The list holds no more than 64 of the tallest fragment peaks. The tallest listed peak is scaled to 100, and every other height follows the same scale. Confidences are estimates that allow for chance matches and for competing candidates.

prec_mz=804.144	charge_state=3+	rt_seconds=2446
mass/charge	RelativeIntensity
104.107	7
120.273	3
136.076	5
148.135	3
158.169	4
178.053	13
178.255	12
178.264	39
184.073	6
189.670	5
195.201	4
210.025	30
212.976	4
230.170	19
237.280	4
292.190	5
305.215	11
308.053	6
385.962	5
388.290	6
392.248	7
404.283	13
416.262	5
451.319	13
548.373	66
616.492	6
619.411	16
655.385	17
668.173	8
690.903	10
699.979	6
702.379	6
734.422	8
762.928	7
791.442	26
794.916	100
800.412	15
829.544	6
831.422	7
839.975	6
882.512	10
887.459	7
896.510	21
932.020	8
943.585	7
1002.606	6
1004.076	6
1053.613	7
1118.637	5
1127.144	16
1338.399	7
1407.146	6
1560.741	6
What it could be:
- [TMTpro]-VSK[TMTpro]QEEASGGPLAPK[TMTpro] (confidence 0.99)
Modifications: a TMTpro tag on the N-terminus, a TMTpro tag on K3 and a TMTpro tag on K15
Formula: C88[13C]21H183N21[15N]6O32
Explained intensity: 37%
Backbone bonds with an ion: 10 of 14
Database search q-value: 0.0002
Source protein: Vasodilator-stimulated phosphoprotein (Vasp, P70460)
Order not shown by the fragments: S2-E6
Peak assignments: whole tag = 305.215 | b1 = 404.283 | y1 = 451.319 | y2 = 548.373 | y3 = 619.411 | b6 2+ = 655.385 | b7 2+ = 690.903 | b8 2+ = 734.422 | b9 2+ = 762.928 | b10 2+ = 791.442 | y5 = 829.544 | b11 2+ = 839.975 | b12 2+ = 896.510 | b13 2+ = 932.020 | y7 = 943.585 | y14 2+ = 1004.076

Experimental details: In terms of species, the sample is from Mus musculus. Sample details: material: heart. Digestion of the proteins employed trypsin. Peptides were fragmented with HCD and the spectra were recorded on Orbitrap Fusion Lumos.